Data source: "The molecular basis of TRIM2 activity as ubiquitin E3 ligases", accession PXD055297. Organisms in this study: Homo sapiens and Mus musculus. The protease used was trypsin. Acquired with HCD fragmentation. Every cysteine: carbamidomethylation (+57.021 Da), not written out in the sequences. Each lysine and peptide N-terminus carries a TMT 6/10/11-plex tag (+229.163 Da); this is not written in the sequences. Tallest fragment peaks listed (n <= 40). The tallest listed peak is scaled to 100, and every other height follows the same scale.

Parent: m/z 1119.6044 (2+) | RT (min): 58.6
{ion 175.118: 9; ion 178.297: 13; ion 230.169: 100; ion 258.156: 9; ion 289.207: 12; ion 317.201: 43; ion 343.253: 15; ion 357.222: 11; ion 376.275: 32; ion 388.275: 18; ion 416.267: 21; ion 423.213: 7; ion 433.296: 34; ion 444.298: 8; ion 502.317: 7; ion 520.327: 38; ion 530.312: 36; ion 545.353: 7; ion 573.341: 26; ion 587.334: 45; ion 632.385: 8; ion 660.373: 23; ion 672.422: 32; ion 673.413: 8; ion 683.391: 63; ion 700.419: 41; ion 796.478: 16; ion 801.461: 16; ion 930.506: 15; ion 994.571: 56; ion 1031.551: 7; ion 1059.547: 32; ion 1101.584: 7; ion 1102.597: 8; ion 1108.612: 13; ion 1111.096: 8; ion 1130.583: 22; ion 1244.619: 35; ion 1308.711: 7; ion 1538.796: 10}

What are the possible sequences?
* SVNGITEEANPTIYSGK (99%)

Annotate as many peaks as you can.
376.275: y1+ +K, 433.296: y2+ +G, 520.327: y3+ +S, 683.391: y4+ +Y, 796.478: y5+ +I, 994.571: y7+ +PT, 1108.612: y8+ +N, 1308.711: y10+ +EA, 1538.796: y12+ +TE, 317.201: b1+ +S, 416.267: b2+ +V, 530.312: b3+ +N, 587.334: b4+ +G, 700.419: b5+ +I, 801.461: b6+ +T, 930.506: b7+ +E, 1059.547: b8+ +E, 1130.583: b9+ +A, 1244.619: b10+ +N, 289.207: a1+, 388.275: a2+, 502.317: a3+, 672.422: a5+, 1031.551: a8+, 1102.597: a9+, 1111.096: precursor-NH3++, 230.169: intact tag

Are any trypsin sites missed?
Count: 0.

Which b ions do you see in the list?
b1, b2, b3, b4, b5, b6, b7, b8, b9 and b10.

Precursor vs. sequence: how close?
That is an error of -0.1 ppm, since the calculated m/z is 1119.6045.

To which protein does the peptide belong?
Cold shock domain-containing protein E1 (Csde1, Q91W50, Mus musculus), residues 584 to 600.